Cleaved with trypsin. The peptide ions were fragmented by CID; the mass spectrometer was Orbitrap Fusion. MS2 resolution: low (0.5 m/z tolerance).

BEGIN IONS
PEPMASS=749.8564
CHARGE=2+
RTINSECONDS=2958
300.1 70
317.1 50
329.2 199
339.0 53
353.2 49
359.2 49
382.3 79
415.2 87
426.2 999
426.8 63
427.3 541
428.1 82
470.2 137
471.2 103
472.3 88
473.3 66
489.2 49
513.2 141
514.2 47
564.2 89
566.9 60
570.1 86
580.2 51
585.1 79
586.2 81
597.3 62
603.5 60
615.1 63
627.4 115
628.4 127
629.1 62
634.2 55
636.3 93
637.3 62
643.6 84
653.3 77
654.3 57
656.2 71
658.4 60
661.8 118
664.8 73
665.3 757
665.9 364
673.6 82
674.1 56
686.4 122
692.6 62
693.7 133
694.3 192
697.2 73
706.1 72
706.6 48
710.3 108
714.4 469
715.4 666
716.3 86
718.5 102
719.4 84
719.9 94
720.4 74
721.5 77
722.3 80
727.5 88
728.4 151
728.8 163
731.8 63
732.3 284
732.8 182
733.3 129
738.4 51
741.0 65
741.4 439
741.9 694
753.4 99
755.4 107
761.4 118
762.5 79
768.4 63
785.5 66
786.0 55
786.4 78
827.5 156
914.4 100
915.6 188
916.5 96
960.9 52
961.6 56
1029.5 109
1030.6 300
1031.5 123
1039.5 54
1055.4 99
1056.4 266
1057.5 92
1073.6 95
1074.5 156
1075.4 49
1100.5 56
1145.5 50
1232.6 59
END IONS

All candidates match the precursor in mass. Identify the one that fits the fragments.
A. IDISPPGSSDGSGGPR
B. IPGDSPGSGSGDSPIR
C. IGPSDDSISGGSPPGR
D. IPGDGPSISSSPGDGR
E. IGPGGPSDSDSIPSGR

Candidate C.

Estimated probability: 0.99
Assignments:
  329.2 y3
  426.2 y4
  470.2 b5
  513.2 y5
  514.2 y5 isotope
  627.4 y7
  665.3 y14 2+
  697.2 y8-NH3
  714.4 y8
  785.5 b8
  827.5 y9
  914.4 y10
  1029.5 y11
  1055.4 b12-H2O
  1073.6 b12